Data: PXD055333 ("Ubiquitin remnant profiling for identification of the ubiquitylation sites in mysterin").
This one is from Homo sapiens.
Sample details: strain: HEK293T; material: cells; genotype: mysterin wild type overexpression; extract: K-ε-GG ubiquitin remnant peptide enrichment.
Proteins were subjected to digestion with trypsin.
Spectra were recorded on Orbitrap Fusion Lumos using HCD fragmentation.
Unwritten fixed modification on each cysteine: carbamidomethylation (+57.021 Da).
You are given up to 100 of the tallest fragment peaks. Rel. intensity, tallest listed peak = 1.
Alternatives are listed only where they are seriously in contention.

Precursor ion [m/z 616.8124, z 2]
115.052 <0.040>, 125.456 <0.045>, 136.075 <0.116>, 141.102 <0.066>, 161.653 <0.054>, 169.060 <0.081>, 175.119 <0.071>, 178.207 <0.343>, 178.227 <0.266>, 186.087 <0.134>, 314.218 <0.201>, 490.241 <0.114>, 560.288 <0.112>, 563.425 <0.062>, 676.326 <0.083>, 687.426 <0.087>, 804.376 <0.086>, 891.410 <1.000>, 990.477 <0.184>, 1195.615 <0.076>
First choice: K(+114.04)VSQWWER
How sure: 99%
Other contenders: nothing close
Backbone bonds with an ion: 6 of 7; Taxon: Homo sapiens; Order taken from the database: W6-E7
Peak assignments: 175.12 = y(1), 490.24 = y(3), 676.33 = y(4), 804.38 = y(5), 891.41 = y(6), 990.48 = y(7), 314.22 = a(2)